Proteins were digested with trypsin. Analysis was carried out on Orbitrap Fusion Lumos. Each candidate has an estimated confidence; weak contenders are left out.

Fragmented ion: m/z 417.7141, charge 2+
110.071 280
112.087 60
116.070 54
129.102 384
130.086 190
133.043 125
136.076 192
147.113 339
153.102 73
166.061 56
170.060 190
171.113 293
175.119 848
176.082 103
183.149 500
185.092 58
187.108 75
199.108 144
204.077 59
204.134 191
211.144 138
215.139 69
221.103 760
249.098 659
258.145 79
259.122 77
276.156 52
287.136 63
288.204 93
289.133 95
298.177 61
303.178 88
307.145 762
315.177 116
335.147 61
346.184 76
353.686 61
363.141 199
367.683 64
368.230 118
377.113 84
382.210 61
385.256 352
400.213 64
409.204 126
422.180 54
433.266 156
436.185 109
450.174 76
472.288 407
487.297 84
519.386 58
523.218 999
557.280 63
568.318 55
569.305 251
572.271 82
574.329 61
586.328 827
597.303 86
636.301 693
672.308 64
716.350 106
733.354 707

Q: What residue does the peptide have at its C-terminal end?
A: R = arginine.

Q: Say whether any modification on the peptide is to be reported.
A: Affirmative: cyclisation to pyroglutamate on the N-terminus.

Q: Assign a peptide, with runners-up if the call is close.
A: [Gln->pyro-Glu]-QHNSPLR
Estimated probability: 99%
Also possible: nothing close

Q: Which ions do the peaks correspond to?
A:
  175.119 y1 +R
  288.204 y2 +L
  385.256 y3 +P
  472.288 y4 +S
  586.328 y5 +N
  249.098 b2 +[Gln->pyro-Glu]-QH
  363.141 b3 +N
  450.174 b4 +S
  368.230 y3-NH3
  568.318 y5-H2O
  569.305 y5-NH3
  353.686 y6-NH3(2+)
  221.103 a2
  335.147 a3
  422.180 a4
  409.204 p-NH3(2+)
  298.177 internal SPL
  110.071 imm H
  112.087 imm R-NH3